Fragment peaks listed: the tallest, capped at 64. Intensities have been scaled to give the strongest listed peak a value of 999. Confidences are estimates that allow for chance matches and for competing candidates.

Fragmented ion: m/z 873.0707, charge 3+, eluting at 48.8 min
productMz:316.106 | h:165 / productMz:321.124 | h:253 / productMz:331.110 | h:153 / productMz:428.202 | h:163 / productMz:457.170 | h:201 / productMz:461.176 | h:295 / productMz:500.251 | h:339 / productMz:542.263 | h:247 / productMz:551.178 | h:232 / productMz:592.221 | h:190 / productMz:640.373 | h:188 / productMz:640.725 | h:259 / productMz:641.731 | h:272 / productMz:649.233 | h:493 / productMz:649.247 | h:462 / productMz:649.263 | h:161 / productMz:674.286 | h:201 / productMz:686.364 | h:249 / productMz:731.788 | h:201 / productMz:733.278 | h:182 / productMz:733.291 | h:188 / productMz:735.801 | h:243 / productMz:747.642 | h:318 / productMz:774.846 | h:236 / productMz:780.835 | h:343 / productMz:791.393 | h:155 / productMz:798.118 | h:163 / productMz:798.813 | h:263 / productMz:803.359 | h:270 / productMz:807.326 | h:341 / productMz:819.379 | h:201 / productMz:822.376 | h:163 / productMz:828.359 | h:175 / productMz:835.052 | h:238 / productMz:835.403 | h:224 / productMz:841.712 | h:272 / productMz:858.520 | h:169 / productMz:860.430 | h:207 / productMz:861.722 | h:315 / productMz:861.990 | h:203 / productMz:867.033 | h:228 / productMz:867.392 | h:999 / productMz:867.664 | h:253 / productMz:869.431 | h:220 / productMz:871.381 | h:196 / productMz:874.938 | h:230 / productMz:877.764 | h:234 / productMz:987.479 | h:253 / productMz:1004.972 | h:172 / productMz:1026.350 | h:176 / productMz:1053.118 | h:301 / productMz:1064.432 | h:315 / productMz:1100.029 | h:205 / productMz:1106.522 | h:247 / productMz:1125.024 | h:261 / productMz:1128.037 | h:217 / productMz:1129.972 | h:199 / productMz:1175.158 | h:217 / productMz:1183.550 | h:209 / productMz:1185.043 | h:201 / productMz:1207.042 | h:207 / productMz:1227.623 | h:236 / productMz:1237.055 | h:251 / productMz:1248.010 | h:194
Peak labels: 551.178 (b5-17) | 640.725 (b11-17(2+)) | 649.247 (b11(2+)) | 733.291 (b13(2+)) | 858.520 (y8) | 867.392 (precursor-17(3+)) | 1064.432 (b19-18(2+)) | 1129.972 (b20(2+)) | 1183.550 (y21(2+))
Shortlist:
1) NHNSDGYEHQDPAFFGQNSLLVK | 60%

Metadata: The biological source of the sample is Homo sapiens. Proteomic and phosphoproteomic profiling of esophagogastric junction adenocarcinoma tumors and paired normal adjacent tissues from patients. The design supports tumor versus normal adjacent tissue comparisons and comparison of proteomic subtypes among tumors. Recorded for this sample: material: esophagogastric junction tissue. The digesting enzyme was trypsin. Data acquired on autoflex.